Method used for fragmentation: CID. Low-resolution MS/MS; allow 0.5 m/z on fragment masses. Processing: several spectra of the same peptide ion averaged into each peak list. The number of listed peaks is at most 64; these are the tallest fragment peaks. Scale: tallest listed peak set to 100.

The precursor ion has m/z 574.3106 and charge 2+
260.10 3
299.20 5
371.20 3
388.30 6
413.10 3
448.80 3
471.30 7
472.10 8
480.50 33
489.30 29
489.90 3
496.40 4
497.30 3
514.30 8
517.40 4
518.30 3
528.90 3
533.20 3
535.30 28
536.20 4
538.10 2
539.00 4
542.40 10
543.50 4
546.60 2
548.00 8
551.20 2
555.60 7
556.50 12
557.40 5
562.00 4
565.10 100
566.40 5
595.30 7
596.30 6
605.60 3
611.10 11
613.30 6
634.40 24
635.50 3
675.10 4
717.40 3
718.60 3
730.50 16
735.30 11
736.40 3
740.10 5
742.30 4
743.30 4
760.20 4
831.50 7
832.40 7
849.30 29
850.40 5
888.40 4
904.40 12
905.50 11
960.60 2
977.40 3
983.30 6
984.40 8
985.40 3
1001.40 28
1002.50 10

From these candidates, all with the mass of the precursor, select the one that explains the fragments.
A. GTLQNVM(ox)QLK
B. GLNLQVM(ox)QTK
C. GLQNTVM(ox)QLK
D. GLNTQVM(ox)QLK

Selected: C, GLQNTVM(ox)QLK.

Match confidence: very strong, 99%
Explained peaks: 260.10 = y2; 299.20 = b3; 371.20 = y3-NH3; 388.30 = y3; 413.10 = b4; 480.50 = y8-H2O++; 489.30 = y8++; 514.30 = b5; 535.30 = y4; 536.20 = y4 isotope; 565.10 = precursor-H2O++; 595.30 = b6-H2O; 613.30 = b6; 634.40 = y5; 635.50 = y5 isotope; 717.40 = y6-H2O; 735.30 = y6; 736.40 = y6 isotope; 742.30 = b7-H2O; 743.30 = b7-NH3; 760.20 = b7; 832.40 = y7-NH3; 849.30 = y7; 850.40 = y7 isotope; 888.40 = b8; 977.40 = y8; 984.40 = b9-NH3; 985.40 = b9-NH3 isotope; 1001.40 = b9; 1002.50 = b9 isotope